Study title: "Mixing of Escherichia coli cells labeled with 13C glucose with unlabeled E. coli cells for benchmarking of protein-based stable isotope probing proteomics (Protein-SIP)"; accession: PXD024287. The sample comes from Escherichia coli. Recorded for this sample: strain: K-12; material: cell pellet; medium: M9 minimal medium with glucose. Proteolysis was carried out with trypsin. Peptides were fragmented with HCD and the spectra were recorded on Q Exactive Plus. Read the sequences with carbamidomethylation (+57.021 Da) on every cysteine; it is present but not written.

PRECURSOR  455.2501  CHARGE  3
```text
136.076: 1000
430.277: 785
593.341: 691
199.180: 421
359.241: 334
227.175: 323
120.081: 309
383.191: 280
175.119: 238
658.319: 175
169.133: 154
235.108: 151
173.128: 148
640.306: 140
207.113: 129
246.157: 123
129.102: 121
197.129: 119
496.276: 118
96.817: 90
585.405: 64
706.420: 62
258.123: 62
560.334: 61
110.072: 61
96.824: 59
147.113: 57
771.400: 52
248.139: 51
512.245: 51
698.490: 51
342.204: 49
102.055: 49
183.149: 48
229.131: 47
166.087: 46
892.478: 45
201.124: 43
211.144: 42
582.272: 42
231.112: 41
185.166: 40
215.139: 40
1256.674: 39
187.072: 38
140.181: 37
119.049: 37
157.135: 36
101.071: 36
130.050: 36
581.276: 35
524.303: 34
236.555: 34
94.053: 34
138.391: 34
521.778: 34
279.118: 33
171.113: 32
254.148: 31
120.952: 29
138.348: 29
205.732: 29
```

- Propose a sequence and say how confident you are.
  QFPVGEIYALAR (very high, 99%)

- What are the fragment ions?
  101.07 is a1, 102.06 is immonium E, 120.08 is immonium F, 136.08 is immonium Y, 169.13 is internal PV-CO, 175.12 is y1, 187.07 is internal GE, 197.13 is internal PV, 207.11 is internal YA-CO, 229.13 is y2-NH3, 235.11 is internal YA, 246.16 is y2, 248.14 is a2, 254.15 is internal PVG, 258.12 is b2-H2O, 359.24 is y3, 383.19 is internal PVGE, 430.28 is y4, 496.28 is y9²⁺, 512.25 is b5-NH3, 593.34 is y5, 640.31 is b6-H2O, 658.32 is b6, 706.42 is y6, 771.40 is b7, 892.48 is y8

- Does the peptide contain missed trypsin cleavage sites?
  No.

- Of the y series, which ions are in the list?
  y1, y2, y3, y4, y5, y6, y8 and y9.